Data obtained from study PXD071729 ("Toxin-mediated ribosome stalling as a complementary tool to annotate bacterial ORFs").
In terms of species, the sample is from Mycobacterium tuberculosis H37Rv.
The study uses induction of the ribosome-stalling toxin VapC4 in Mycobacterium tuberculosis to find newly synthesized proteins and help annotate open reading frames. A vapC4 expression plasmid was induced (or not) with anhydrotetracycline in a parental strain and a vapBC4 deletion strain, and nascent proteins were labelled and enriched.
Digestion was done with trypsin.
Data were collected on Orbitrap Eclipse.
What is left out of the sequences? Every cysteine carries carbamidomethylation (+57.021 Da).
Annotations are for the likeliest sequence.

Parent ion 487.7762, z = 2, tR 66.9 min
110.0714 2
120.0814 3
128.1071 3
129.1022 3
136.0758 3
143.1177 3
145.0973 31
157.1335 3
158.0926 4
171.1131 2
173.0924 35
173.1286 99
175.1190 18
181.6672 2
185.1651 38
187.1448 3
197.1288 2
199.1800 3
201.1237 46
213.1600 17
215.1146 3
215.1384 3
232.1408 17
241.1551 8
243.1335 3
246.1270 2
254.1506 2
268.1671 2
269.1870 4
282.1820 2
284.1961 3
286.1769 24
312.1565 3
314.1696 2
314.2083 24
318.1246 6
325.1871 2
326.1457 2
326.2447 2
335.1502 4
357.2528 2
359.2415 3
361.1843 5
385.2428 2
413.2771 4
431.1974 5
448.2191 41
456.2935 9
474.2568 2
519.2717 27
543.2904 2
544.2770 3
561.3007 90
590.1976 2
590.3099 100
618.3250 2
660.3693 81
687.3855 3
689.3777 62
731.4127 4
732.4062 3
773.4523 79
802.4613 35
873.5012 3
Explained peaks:
175.1190 → y1 +R
335.1502 → y2 +C
519.2717 → y4 +AL
590.3099 → y5 +A
689.3777 → y6 +V
802.4613 → y7 +L
873.5012 → y8 +A
173.0924 → b2 +TA
286.1769 → b3 +L
385.2428 → b4 +V
158.0926 → y1-NH3
318.1246 → y2-NH3
268.1671 → b3-H2O
145.0973 → a2
357.2528 → a4
284.1961 → internal-ALV
Top hit: TALVAALCR
Confidence: firm
Error: -0.0 ppm; Intensity explained: 35%; Cleavages seen: 7 of 8; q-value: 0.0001; Organism: Mycobacterium tuberculosis; Order not shown by the fragments: A6-L7
Likely co-fragmented peptide: SIIVLSEGR [z=2] - b2 201.1237, y2 232.1408, b3 314.2083, y3 361.1843, b4 413.2771, y4 448.2191, y5 561.3007, y6 660.3693, y7 773.4523